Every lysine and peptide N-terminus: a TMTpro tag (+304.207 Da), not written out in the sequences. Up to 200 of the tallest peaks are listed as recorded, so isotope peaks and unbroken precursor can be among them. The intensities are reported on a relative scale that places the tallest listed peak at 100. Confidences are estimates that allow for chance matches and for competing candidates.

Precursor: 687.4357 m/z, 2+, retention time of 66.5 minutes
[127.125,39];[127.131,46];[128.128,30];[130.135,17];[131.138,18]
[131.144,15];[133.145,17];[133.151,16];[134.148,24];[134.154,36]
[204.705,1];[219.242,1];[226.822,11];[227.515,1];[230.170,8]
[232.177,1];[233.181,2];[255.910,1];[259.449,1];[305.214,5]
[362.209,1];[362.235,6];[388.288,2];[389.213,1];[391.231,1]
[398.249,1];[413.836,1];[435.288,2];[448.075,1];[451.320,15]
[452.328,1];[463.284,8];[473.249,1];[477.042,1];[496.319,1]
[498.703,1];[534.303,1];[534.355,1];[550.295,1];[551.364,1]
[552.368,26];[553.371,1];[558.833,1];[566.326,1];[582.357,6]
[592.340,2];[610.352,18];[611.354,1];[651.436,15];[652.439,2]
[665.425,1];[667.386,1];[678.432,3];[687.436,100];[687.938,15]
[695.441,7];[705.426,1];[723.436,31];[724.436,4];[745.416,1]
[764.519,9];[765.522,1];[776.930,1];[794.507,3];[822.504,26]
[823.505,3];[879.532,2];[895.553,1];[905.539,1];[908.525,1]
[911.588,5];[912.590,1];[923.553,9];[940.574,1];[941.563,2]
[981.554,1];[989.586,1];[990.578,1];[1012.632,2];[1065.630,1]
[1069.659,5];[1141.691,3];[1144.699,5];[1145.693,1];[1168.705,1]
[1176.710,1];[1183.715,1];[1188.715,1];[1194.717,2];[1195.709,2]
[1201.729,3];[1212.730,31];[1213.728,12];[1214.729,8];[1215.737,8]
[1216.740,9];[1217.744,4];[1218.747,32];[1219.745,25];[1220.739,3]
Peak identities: reporter = 127.125, reporter = 127.131, reporter = 128.128, reporter = 130.135, reporter = 131.138, reporter = 131.144, reporter = 133.145, reporter = 133.151, reporter = 134.148, reporter = 134.154, tag ion = 305.214, int. TFL = 362.209, b1 = 362.235, a2 = 435.288, y1 = 451.320, y1 M+1 = 452.328, b2 = 463.284, y2-H2O = 534.355, y2 = 552.368, y2 M+1 = 553.371, a3 = 582.357, b3-H2O = 592.340, b3 = 610.352, b3 M+1 = 611.354, y3 = 651.436, y3 M+1 = 652.439, p-H2O++ = 678.432, p++ = 687.436, p++ M+1 = 687.938, a4 = 695.441, b4-H2O = 705.426, b4 = 723.436, b4 M+1 = 724.436, y4 = 764.519, y4 M+1 = 765.522, a5 = 794.507, b5 = 822.504, b5 M+1 = 823.505, a6 = 895.553, b6-H2O = 905.539, y5 = 911.588, y5 M+1 = 912.590, b6 = 923.553, y6 = 1012.632
Potential peptides:
* GTFLVTK	99%
PTMs: only the fixed ones
Explained intensity: 74%
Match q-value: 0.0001
Order taken from the database: none

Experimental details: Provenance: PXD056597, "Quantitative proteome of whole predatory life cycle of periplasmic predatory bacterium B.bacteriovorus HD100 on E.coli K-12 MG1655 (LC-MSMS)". The sample comes from Bdellovibrio bacteriovorus HD100. Conditions of this sample: strain: HD100 and K-12 MG1655; material: cell pellet; genotype: wild type; medium: Ca/HEPES buffer. The proteins had been digested by trypsin. What were the spectra measured on? Orbitrap Fusion Lumos.